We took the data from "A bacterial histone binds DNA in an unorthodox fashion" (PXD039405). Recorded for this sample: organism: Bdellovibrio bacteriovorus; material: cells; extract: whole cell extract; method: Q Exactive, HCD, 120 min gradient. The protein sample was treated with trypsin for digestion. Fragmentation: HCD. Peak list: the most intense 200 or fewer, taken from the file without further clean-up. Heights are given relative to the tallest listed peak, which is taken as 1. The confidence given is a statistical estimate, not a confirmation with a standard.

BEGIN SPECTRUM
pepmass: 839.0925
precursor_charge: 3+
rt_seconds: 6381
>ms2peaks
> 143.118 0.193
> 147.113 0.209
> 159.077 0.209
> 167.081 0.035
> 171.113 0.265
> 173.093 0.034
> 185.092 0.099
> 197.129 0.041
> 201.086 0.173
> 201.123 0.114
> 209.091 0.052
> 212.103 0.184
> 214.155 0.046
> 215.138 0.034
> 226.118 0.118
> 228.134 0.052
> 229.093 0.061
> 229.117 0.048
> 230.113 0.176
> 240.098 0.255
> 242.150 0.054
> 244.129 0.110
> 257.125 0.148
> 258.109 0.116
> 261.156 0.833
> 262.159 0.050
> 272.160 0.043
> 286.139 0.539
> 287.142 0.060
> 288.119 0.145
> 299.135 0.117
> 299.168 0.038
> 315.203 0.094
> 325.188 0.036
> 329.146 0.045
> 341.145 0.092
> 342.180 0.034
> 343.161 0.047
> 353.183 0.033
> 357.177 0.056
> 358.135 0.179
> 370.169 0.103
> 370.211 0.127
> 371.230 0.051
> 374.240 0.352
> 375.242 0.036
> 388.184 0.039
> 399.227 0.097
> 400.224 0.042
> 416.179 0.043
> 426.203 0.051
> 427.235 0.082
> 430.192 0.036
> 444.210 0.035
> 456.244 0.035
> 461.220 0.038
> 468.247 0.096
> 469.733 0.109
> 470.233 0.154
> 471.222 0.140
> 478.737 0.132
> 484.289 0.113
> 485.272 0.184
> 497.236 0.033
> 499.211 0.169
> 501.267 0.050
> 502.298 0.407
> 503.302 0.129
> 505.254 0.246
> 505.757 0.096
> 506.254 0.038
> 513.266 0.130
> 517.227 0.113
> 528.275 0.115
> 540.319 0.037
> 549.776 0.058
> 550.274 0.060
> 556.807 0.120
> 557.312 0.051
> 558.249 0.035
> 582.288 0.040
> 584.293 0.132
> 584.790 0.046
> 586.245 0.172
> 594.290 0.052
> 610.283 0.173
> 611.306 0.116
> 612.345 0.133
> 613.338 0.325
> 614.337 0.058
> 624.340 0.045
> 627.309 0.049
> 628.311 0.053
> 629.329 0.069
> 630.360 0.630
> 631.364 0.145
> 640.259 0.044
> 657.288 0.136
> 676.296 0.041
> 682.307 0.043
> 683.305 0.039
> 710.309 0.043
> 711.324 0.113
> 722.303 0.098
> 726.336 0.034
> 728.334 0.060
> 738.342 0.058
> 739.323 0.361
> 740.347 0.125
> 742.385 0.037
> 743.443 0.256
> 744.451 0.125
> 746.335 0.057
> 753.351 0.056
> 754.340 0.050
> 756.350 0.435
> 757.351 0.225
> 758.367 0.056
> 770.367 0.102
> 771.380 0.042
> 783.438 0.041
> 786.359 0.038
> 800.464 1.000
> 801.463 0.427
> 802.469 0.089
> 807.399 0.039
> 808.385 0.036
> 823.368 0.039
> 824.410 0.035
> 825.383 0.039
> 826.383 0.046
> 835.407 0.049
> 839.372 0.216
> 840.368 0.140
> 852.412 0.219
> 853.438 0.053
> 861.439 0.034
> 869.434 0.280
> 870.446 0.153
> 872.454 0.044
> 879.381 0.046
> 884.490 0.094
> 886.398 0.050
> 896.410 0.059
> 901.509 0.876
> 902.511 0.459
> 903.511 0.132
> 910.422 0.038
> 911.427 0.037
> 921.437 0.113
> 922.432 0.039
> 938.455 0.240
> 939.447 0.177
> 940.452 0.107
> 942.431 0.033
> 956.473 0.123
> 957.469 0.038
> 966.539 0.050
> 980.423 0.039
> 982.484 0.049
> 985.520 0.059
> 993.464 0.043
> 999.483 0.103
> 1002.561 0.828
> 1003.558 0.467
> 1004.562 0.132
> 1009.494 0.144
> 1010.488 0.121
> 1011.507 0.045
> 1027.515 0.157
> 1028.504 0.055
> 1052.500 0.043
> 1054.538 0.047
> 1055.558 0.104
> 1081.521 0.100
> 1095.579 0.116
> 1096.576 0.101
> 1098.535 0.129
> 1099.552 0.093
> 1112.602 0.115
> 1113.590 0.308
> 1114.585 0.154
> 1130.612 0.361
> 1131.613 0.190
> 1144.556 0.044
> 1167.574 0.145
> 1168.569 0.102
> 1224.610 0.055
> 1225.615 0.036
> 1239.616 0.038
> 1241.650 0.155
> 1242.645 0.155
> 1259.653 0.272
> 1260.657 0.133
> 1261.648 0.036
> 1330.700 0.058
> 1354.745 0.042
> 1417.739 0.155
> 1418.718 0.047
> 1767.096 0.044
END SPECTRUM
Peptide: VADLNNEISAASAEQTTGIQQINK
Confidence: 99%
Mods: none; Calculated mass: 2514.2562 Da; Cleavages seen: 22 of 23; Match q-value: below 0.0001; Source protein: Chemotaxis protein (B9G79_15120, A0A1Z3NDL8); Residues: 413-436; Protein's organism: Bdellovibrio bacteriovorus; Order not fixed by the main ion series: V1-A2
Peak assignments: 143.118 is a2, 147.113 is y1, 159.077 is int SA, 171.113 is b2, 173.093 is int AE-28, 201.086 is int AE, 201.123 is int IS, 212.103 is int QT-18, 214.155 is int IQ-28, 228.134 is int LN, 229.093 is int NN, 229.117 is int DL, 230.113 is int QT, 240.098 is int EQ-18, 242.150 is int IQ, 244.129 is y2-17, 257.125 is int QQ, 258.109 is int EQ, 261.156 is y2, 262.159 is y2 M+1, 272.160 is int ISA, 286.139 is b3, 287.142 is b3 M+1, 288.119 is int SAE, 329.146 is int AEQ, 342.180 is int LNN, 343.161 is int DLN, 357.177 is int NEI, 358.135 is int NNE, 370.211 is int IQQ, 371.230 is a4, 374.240 is y3, 375.242 is y3 M+1, 388.184 is int QTTG, 399.227 is b4, 416.179 is int SAEQ, 430.192 is int AEQT, 444.210 is int NEIS, 471.222 is int LNNE, 484.289 is y4-18, 485.272 is y4-17, 502.298 is y4, 503.302 is y4 M+1, 513.266 is b5, 556.807 is y10-18^2, 557.312 is y10-18^2 M+1, 610.283 is b6-17, 613.338 is y5-17, 614.337 is y5-17 M+1, 627.309 is b6, 630.360 is y5, 631.364 is y5 M+1, 738.342 is b7-18, 739.323 is b7-17, 743.443 is y6, 744.451 is y6 M+1, 756.350 is b7, 757.351 is b7 M+1, 783.438 is y7-17, 800.464 is y7, 801.463 is y7 M+1, 802.469 is y7 M+2, 852.412 is b8-17, 869.434 is b8, 884.490 is y8-17, 901.509 is y8, 902.511 is y8 M+1, 903.511 is y8 M+2, 938.455 is b9-18, 939.447 is b9-17, 940.452 is b9-17 M+1, 956.473 is b9, 957.469 is b9 M+1, 985.520 is y9-17, 1002.561 is y9, 1003.558 is y9 M+1, 1004.562 is y9 M+2, 1009.494 is b10-18, 1010.488 is b10-18 M+1, 1027.515 is b10, 1081.521 is b11-17, 1098.535 is b11, 1112.602 is y10-18, 1113.590 is y10-17, 1114.585 is y10-17 M+1, 1130.612 is y10, 1131.613 is y10 M+1, 1167.574 is b12-18, 1168.569 is b12-18 M+1, 1241.650 is y11-18, 1242.645 is y11-17, 1259.653 is y11, 1260.657 is y11 M+1, 1330.700 is y12, 1417.739 is y13